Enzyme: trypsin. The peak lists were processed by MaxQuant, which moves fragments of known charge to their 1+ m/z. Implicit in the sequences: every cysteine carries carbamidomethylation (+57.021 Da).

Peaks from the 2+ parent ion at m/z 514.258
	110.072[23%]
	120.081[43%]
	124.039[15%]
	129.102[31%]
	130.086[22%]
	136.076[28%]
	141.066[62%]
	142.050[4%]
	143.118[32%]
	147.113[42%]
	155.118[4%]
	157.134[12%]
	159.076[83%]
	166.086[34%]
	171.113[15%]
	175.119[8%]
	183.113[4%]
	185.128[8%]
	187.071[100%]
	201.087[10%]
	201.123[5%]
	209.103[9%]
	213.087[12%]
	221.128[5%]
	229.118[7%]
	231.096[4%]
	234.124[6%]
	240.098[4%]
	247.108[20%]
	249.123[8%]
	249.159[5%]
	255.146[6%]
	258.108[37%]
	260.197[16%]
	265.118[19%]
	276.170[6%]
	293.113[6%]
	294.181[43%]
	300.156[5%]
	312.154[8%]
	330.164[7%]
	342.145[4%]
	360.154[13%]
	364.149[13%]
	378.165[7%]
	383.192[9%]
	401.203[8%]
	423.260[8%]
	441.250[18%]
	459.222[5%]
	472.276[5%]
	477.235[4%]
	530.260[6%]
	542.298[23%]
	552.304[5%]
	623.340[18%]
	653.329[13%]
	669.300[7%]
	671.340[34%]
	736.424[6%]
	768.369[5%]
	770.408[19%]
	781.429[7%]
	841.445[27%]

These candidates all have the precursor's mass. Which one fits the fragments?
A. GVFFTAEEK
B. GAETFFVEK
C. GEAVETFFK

Pick C, GEAVETFFK.

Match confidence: 99%
Annotated peaks: b2+ at 187.071; a2+ at 159.076; imm. F at 120.081; y2+ at 294.181; y1+ at 147.113; b3+ at 258.108; y5+ at 671.340; int(AV-CO) at 143.118; y1-H2O+ at 129.102; y7+ at 841.445; y4+ at 542.298; y1-NH3+ at 130.086; y6+ at 770.408; y3+ at 441.250; int(AV) at 171.113; y5-H2O+ at 653.329; int(ETF-H2O) at 360.154; int(ET-H2O) at 213.087; int(EA) at 201.087; int(TF) at 249.123; int(AVET) at 401.203; int(VET-H2O) at 312.154; int(VET) at 330.164; int(VE) at 229.118; int(ETF) at 378.165; y2-H2O+ at 276.170; int(EAV) at 300.156; int(VE-CO) at 201.123; int(TF-CO) at 221.128; y8-NH3++ at 477.235; int(ET) at 231.096; b3-H2O+ at 240.098